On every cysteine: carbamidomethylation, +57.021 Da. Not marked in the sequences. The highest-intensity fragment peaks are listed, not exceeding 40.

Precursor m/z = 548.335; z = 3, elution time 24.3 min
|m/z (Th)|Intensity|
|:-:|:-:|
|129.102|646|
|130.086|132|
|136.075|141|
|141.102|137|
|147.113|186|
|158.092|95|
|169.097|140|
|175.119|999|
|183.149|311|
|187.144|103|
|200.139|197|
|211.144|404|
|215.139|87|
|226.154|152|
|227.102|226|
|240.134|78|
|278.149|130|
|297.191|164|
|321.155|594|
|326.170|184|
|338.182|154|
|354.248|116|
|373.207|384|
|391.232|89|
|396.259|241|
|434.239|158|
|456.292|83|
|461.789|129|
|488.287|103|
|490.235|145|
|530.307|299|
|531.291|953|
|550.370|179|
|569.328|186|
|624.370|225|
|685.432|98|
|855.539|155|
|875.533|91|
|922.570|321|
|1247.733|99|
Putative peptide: PAKVPEVPKKPVPEK [secure]
Molecular formula: C77H131N19O20 | Theoretical neutral mass: 1641.9818 Da | Bonds covered: 7 of 14 | Observed mass: 1641.983 Da
Peak labels: 129.10 -> y1-H2O; 130.09 -> y1-NH3; 141.10 -> a2; 147.11 -> y1; 169.10 -> b2; 297.19 -> b3; 326.17 -> internal VPE; 354.25 -> internal PKK; 373.21 -> y3; 396.26 -> b4; 461.79 -> y8²⁺; 550.37 -> internal PKKPV; 569.33 -> y5; 624.37 -> y11²⁺; 922.57 -> y8; 1247.73 -> y11

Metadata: The sample analysed here came from Homo sapiens. Experimental condition: clinical group: histologically normal; time: fetal; material: heart; extract: basic reversed-phase peptide fractionation; method: basic reversed-phase fractionation, LTQ Orbitrap Elite; fraction: 21. Note that fragmentation was by HCD.